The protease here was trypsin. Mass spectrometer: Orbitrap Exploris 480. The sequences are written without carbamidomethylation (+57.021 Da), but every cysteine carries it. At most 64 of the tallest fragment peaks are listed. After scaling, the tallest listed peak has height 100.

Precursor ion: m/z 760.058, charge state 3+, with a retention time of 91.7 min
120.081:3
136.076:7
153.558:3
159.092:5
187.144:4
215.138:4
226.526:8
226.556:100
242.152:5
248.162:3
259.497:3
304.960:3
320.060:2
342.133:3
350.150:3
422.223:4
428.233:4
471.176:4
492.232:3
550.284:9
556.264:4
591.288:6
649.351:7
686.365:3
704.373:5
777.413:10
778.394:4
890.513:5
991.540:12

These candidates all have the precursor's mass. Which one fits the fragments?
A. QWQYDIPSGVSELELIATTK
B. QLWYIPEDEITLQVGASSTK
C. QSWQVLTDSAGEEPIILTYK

Which one? B, QLWYIPEDEITLQVGASSTK.

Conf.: confident
Peak annotations: 248.162 [y2 +TK] | 422.223 [y4 +SS] | 550.284 [y6 +GA] | 649.351 [y7 +V] | 777.413 [y8 +Q] | 991.540 [y10 +TL] | 242.152 [b2 +QL] | 428.233 [b3 +W] | 591.288 [b4 +Y] | 704.373 [b5 +I] | 159.092 [y3-H2O²⁺] | 686.365 [b5-H2O] | 136.076 [imm. Y]